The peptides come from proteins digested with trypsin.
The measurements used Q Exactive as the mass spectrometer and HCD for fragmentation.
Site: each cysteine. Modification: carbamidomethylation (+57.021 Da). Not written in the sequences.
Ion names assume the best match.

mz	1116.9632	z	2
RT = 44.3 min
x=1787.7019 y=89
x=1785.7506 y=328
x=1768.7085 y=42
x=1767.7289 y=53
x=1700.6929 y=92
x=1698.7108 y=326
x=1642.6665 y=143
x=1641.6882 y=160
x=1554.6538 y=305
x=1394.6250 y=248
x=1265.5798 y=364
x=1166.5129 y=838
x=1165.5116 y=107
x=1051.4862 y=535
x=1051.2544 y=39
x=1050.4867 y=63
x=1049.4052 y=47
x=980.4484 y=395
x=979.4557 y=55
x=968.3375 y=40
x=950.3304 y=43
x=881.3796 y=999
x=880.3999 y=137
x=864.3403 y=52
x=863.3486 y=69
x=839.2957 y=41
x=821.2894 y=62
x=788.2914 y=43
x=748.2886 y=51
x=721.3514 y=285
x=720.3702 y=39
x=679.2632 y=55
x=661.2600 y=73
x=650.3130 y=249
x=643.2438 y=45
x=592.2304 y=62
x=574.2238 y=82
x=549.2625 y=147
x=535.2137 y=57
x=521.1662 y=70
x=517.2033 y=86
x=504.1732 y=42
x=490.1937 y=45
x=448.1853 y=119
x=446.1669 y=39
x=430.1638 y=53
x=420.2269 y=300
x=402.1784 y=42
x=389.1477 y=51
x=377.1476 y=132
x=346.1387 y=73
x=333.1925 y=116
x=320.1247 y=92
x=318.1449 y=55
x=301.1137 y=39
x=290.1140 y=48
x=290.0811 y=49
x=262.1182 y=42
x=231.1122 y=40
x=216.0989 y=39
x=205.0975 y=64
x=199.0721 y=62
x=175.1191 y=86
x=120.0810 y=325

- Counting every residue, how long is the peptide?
  22 residues long.

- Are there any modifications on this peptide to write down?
  Yep: deamidation on Q18.

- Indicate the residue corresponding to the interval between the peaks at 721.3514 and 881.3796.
  The gap is 160.0282, which matches cysteine (C) with carbamidomethylation, residue mass 160.0306.

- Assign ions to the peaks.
  175.1191  y1
333.1925  y3
420.2269  y4
549.2625  y5
650.3130  y6
721.3514  y7
881.3796  y8
980.4484  y9
1051.4862  y10
1166.5129  y11
1265.5798  y12
1394.6250  y13
1554.6538  y14
1641.6882  y15
1698.7108  y16
1785.7506  y17
320.1247  b3
377.1476  b4
448.1853  b5
535.2137  b6
592.2304  b7
679.2632  b8
839.2957  b9
968.3375  b10
1767.7289  y17-H2O
1768.7085  y17-NH3
517.2033  b6-H2O
574.2238  b7-H2O
661.2600  b8-H2O
821.2894  b9-H2O
950.3304  b10-H2O
1049.4052  b11-H2O
205.0975  GF internal
216.0989  GAS internal
262.1182  GFG internal
290.0811  CE internal
389.1477  CEV internal
402.1784  AVCA internal
504.1732  CEVD internal
120.0810  imm. F

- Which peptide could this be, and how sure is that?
  DGFGASGSCEVDAVCATQ[+0.9840]SGTR, 99%